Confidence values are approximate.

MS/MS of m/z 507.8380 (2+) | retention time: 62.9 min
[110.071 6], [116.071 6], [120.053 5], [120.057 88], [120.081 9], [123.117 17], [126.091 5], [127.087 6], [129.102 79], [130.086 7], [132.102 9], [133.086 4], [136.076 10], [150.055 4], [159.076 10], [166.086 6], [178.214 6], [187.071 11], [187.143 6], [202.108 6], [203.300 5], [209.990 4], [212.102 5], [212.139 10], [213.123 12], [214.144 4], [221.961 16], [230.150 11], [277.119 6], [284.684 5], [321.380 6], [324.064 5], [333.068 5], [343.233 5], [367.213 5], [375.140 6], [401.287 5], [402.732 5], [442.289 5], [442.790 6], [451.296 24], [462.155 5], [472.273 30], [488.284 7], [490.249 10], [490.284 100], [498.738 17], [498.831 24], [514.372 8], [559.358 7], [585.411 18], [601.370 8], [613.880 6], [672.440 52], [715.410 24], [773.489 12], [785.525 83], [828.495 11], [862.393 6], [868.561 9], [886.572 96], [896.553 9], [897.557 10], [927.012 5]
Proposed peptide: KTLSAILRI - 0.99
Error: +1.7 ppm | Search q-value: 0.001 | Organism: Homo sapiens | Order taken from the database: L7-R8
Peak identities: y1 (132.10), b2-H2O (212.14), b2-NH3 (213.12), b2 (230.15), b3 (343.23), y3 (401.29), b8^2+ (442.29), b8^2+ isotope (442.79), prec-H2O^2+ (498.83), y4 (514.37), y5 (585.41), y6 (672.44), y7 (785.53), y8-H2O (868.56), y8 (886.57)

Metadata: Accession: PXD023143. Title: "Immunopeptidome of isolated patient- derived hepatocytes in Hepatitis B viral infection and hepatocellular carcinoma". The sample was prepared from Homo sapiens. Sample details: extract: HLA-I bound peptides (immunoprecipitation). Sample preparation did not include digestion with a protease. The peptide ions were fragmented by HCD; the mass spectrometer was Orbitrap Fusion Lumos.